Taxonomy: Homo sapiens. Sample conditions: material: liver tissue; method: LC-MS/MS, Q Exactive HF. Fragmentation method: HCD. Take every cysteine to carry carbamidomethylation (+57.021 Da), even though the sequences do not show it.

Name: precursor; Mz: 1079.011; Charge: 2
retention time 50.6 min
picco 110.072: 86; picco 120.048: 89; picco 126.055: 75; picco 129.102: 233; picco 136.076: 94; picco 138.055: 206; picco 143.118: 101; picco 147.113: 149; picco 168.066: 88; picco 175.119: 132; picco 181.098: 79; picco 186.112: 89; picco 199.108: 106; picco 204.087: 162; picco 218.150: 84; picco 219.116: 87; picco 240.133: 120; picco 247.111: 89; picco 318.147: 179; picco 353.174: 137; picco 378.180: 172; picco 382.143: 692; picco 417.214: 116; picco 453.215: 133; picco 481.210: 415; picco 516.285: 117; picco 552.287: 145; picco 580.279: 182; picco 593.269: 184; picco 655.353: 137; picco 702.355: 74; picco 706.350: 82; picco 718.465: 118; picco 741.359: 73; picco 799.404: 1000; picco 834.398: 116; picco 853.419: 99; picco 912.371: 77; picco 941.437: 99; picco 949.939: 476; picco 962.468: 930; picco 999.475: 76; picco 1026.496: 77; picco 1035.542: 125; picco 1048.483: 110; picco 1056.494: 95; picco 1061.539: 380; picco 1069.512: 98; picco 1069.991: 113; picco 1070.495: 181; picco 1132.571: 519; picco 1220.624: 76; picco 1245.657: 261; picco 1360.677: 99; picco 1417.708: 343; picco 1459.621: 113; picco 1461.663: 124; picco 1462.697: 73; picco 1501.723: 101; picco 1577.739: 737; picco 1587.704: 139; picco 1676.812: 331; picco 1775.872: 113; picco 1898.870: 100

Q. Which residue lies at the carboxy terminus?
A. It is threonine (T).

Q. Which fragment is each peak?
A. 799.404 is y8, 962.468 is y9, 1577.739 is y15, 382.143 is b3, 1132.571 is y11, 481.210 is b4, 1061.539 is y10, 1417.708 is y14, 1676.812 is y16, 1245.657 is y12, 580.279 is b5, 1070.495 is parent-NH3++, 318.147 is b3-CH4SO, 552.287 is a5, 453.215 is a4, 417.214 is b4-CH4SO, 1069.991 is parent-H2O++, 1775.872 is y17, 199.108 is y2-H2O, 1360.677 is y13, 136.076 is immonium Y, 247.111 is int M(ox)V, 219.116 is int M(ox)V-CO, 912.371 is b8, 702.355 is y7

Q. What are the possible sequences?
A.
- YAM(ox)VVCGDIAVYPSGNARPT - 0.99

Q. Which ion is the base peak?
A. Peak at m/z 799.404, assigned y8: the last 8 residues (PSGNARPT), charge 1+.